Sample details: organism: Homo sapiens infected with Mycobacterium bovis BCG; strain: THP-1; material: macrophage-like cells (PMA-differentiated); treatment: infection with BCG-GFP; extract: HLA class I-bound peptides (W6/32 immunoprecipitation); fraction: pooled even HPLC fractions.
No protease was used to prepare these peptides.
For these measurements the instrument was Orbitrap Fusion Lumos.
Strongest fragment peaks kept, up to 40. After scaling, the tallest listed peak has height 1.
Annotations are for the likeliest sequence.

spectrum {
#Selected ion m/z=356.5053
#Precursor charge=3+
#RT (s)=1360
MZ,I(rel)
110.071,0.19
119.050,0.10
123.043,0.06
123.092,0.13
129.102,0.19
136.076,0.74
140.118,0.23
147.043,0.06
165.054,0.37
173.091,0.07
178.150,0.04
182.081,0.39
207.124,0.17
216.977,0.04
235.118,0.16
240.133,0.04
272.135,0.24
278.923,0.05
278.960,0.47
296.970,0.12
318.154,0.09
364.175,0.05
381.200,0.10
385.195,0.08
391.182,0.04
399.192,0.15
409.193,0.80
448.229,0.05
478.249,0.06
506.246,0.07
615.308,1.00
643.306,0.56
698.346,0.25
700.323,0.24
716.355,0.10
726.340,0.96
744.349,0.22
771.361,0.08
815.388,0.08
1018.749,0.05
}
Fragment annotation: Imm-H 110.07 | Imm-Y 136.08 | int(TA) 173.09 | y1 182.08 | int(HP-CO) 207.12 | int(HP) 235.12 | b2 272.14 | a3 381.20 | b3-H2O 391.18 | b7-H2O 2+ 399.19 | b3 409.19 | a4 478.25 | b4 506.25 | a5 615.31 | b5 643.31 | a6 716.36 | b6-H2O 726.34 | b6 744.35 | b7 815.39
Putative IDs:
1. RDHPHTAAY	99%
Molecular formula: C46H66N16O14
Monoisotopic mass: 1066.4944 Da
Precursor error: -0.3 ppm
Bond coverage: 7 of 8
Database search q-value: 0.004
Protein: Putative peptidyl-tRNA hydrolase PTRHD1 (PTRHD1, Q6GMV3)